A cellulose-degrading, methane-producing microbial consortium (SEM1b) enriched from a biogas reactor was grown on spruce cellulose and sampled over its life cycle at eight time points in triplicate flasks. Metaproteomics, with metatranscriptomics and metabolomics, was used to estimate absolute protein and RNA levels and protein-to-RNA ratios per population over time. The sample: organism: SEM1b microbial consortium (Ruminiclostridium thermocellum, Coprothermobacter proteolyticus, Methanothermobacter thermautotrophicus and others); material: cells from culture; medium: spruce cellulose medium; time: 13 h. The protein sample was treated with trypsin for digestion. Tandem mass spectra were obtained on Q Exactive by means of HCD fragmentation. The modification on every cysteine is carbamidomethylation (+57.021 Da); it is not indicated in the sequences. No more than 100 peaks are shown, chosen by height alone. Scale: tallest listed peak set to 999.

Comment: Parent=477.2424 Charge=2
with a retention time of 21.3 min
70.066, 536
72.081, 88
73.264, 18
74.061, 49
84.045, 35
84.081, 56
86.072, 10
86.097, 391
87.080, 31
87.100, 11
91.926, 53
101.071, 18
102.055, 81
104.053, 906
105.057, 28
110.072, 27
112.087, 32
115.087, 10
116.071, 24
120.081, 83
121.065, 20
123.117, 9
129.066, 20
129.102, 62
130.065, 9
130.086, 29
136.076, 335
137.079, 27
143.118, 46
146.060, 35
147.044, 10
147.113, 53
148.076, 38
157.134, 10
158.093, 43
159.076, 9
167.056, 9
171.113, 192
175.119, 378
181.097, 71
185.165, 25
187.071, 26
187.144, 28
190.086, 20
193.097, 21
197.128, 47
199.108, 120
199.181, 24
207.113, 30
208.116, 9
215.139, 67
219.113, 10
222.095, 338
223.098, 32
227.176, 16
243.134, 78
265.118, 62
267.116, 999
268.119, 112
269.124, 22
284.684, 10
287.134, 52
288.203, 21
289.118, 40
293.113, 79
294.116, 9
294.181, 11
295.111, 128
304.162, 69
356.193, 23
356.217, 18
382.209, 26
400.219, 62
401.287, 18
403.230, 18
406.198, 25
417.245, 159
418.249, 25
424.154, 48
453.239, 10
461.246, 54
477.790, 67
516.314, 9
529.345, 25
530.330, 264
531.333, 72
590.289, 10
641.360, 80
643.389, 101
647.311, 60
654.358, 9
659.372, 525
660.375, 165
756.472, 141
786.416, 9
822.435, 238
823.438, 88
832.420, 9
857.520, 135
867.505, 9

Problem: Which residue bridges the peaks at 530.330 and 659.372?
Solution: The gap comes to 129.042. The residue that fits is glutamate (E), residue mass 129.043.

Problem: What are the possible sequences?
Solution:
- MYEILER (high, 99%)

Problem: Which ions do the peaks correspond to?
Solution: 175.119: y1, 304.162: y2, 417.245: y3, 530.330: y4, 659.372: y5, 822.435: y6, 295.111: b2, 424.154: b3, 158.093: y1-NH3, 287.134: y2-NH3, 400.219: y3-NH3, 641.360: y5-H2O, 267.116: a2, 199.181: int IL-CO, 215.139: int EI-CO, 227.176: int IL, 243.134: int EI, 265.118: int YE-CO, 293.113: int YE, 356.217: int EIL, 406.198: int YEI, 84.045: imm E-H2O, 86.097: imm L/I, 102.055: imm E, 104.053: imm M, 112.087: imm R-NH3, 136.076: imm Y, 87.100: imm L/I M+1, 105.057: imm M M+1, 137.079: imm Y M+1, 268.119: a2 M+1, 269.124: a2 M+2, 294.116: int YE M+1, 418.249: y3 M+1, 531.333: y4 M+1, 660.375: y5 M+1, 823.438: y6 M+1
Probable second peptide in the scan: PTINQLIR (2+), giving 199.108: b2, 288.203: y2, 401.287: y3, 529.345: y4, 643.389: y5, 756.472: y6, 857.520: y7